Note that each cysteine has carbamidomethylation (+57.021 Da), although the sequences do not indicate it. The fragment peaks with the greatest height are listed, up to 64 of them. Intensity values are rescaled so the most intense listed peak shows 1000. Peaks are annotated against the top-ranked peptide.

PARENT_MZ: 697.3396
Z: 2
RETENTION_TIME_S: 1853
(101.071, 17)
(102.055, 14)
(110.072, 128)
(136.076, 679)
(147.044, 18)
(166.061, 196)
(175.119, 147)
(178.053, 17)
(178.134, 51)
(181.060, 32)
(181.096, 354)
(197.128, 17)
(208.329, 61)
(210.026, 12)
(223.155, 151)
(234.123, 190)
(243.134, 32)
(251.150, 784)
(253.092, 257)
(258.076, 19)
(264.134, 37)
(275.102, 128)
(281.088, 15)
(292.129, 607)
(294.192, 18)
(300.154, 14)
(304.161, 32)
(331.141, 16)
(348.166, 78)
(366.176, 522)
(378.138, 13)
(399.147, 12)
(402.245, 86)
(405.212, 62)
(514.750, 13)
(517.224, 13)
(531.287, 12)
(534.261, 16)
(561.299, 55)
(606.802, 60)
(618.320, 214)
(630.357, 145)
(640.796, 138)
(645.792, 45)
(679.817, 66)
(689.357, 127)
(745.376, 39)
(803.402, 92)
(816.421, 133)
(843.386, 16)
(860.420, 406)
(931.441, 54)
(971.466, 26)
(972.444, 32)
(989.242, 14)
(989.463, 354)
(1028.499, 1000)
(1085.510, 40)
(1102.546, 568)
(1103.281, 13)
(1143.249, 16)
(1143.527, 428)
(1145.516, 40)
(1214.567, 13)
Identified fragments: 175.12: y1, 304.16: y2, 561.30: y5, 618.32: y6, 689.36: y7, 803.40: y8, 860.42: y9, 989.46: y10, 1102.55: y11, 292.13: b2, 405.21: b3, 534.26: b4, 843.39: y9-NH3, 972.44: y10-NH3, 606.80: y12-H2O++, 275.10: b2-NH3, 517.22: b4-NH3, 264.13: a2, 243.13: internal-LE, 300.15: internal-LEG, 101.07: immonium Q, 102.06: immonium E, 136.08: immonium Y
Candidate: YQLEGNAGGTVER
ID confidence: 99%
Modified residues: none; Formula: C58H92N18O22; Calculated monoisotopic mass: 1392.6634 Da; Precursor error: +0.9 ppm; Intensity explained: 41%; Bond coverage: 9 of 12; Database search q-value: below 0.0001; Species: Amycolatopsis mediterranei; Precursor neutral mass: 1392.665 Da

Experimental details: Material from Amycolatopsis mediterranei S699 was analysed. Proteolysis: trypsin. Spectrometer: Q Exactive.